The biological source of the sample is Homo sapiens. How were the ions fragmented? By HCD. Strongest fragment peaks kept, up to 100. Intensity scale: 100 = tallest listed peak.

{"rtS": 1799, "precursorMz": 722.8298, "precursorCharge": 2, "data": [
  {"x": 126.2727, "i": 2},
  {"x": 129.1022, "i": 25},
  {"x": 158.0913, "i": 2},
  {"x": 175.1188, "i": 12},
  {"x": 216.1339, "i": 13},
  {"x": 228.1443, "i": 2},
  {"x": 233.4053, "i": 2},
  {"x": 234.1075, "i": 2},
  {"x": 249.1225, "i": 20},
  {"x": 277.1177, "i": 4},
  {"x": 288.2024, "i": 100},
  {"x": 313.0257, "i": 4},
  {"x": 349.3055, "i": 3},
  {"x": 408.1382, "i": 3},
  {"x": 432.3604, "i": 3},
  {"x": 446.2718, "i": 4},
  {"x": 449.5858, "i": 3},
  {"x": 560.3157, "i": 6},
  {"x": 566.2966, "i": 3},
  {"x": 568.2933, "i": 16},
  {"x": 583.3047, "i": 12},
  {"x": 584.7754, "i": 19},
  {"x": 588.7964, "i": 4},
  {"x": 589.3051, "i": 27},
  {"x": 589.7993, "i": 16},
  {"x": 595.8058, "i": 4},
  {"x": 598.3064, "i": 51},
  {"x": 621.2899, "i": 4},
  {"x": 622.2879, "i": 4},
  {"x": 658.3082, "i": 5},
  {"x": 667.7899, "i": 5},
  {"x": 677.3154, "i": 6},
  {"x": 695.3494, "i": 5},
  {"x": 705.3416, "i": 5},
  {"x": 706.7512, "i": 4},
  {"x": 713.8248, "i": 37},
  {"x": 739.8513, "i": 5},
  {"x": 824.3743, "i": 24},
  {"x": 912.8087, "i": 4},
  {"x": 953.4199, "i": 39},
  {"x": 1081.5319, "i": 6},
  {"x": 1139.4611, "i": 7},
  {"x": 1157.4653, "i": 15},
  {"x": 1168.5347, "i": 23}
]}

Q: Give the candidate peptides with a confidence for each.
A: {"EFSKEEEYDIR": 0.99}

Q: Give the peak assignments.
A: y1-NH3 158.0913; y1 175.1188; internal-SK 216.1339; a2 249.1225; b2 277.1177; y2 288.2024; internal-EYD 408.1382; y4 566.2966; y9^2+ 584.7754; b5 621.2899; y10^2+ 658.3082; y5-H2O 677.3154; y5 695.3494; parent-H2O^2+ 713.8248; y6 824.3743; y7 953.4199; y8 1081.5319; b9-H2O 1139.4611; b9 1157.4653; y9 1168.5347

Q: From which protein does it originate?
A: Tripartite motif-containing protein 16-like protein (TRIM16L, Q309B1), residues 118 to 128; the same sequence is also encoded elsewhere (other genes: 1).

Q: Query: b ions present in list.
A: b2, b5 and b9.